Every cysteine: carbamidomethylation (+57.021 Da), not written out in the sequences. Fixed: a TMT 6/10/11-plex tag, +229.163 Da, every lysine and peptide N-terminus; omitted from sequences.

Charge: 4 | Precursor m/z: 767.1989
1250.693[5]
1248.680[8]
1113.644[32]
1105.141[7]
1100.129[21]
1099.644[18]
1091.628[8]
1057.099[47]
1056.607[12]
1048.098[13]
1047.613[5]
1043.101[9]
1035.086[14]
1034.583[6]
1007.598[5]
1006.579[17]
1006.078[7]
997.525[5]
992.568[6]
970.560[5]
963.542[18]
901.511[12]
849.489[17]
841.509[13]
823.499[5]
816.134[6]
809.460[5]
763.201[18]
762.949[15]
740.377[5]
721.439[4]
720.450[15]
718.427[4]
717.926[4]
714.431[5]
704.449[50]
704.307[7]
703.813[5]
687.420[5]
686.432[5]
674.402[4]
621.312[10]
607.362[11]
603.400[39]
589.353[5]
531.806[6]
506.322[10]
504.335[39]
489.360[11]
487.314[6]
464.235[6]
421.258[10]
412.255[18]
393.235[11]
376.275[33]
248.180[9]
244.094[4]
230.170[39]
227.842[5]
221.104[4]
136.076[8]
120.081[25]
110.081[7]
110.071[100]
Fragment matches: 110.07 [immonium H], 136.08 [immonium Y], 230.17 [cleaved tag], 244.09 [int(EN)], 376.28 [y1], 393.24 [b1], 412.26 [y5-H2O^2], 421.26 [y5^2], 487.31 [y2-NH3], 504.34 [y2], 506.32 [b2], 589.35 [b3-H2O], 603.40 [y3], 607.36 [b3], 686.43 [y4-H2O], 687.42 [y4-NH3], 704.45 [y4], 720.45 [b4], 762.95 [precursor-NH3^4], 763.20 [precursor-NH3^4 isotope], 823.50 [y5-H2O], 841.51 [y5], 849.49 [b5], 963.54 [b6], 1006.08 [b16^2], 1047.61 [b17-H2O^2], 1048.10 [b17-NH3^2], 1056.61 [b17^2], 1100.13 [y18-H2O^2], 1248.68 [b9]
Leading candidate: YLTLENVADLVRPSPLTLHTVQK
Est. probability: 0.99
Modified residues: only the fixed ones
Chemical formula: C134[13C]8H235N33[15N]2O39
Precursor error: -0.8 ppm
Backbone bonds with an ion: 14 of 22
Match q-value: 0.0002
Protein: Tripeptidyl-peptidase 1 (TPP1, O14773)
Neutral mass: 3064.766 Da
Residues the ladder does not order: V7-D9, L10-L16

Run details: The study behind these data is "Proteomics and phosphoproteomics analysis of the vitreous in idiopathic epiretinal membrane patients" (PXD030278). The specimen is from Homo sapiens. The sample: material: vitreous humor. Digestion enzyme: trypsin. Fragment spectra were generated by HCD and measured on Orbitrap Exploris 480.